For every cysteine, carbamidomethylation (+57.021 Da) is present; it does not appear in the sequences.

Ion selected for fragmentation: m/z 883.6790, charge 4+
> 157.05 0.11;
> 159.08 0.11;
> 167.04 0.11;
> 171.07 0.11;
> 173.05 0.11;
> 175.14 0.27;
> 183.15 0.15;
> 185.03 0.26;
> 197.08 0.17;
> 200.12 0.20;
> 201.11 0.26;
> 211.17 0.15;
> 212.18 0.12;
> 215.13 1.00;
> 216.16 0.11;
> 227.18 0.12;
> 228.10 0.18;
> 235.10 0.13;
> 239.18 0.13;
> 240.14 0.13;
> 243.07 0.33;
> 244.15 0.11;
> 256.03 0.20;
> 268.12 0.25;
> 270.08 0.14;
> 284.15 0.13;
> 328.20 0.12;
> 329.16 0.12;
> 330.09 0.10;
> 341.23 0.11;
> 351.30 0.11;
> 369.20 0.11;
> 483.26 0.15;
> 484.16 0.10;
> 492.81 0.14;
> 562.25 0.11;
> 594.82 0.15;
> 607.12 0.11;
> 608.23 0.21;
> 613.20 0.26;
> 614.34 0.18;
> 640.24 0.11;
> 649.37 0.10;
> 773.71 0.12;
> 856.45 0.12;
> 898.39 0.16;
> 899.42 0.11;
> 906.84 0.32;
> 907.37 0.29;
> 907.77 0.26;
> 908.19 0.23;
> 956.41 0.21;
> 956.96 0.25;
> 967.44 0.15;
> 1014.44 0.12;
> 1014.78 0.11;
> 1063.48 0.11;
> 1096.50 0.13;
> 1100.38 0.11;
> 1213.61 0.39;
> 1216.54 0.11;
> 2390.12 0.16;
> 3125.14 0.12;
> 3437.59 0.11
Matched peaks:
157.05  y1-H2O
175.14  y1
215.13  a2
243.07  b2
492.81  y9^2+
613.20  y5
773.71  y14^2+
856.45  y7
898.39  y17-NH3^2+ or y17-H2O^2+
906.84  y17^2+
956.96  y18^2+
967.44  y9-NH3
1014.44  y19^2+
1063.48  y20^2+
1096.50  y10-NH3
2390.12  y22
Peptide call: EIYPNGTETHTYVDVPGLSTMLEGASRPGHFR
Confidence: 90%
Not ruled out: none
Mods: none
Formula: C155H235N43O50S
Theoretical neutral mass: 3530.6889 Da
Bonds covered: 11 of 31
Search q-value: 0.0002
Protein match: Pantothenate synthetase (panC, Q8X930)
Neutral mass: 3530.687 Da
Order not shown by the fragments: E1-I2, Y3-H10, T11-Y12, P16-L18, S19-E23, G24-A25, S26-R27, P28-F31

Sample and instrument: The sample under study is from Escherichia coli. The sample: material: cells. The proteins underwent trypsin digestion. Spectra were acquired on Orbitrap Fusion Lumos. Fragment masses are of low resolution, good to about 0.5 m/z.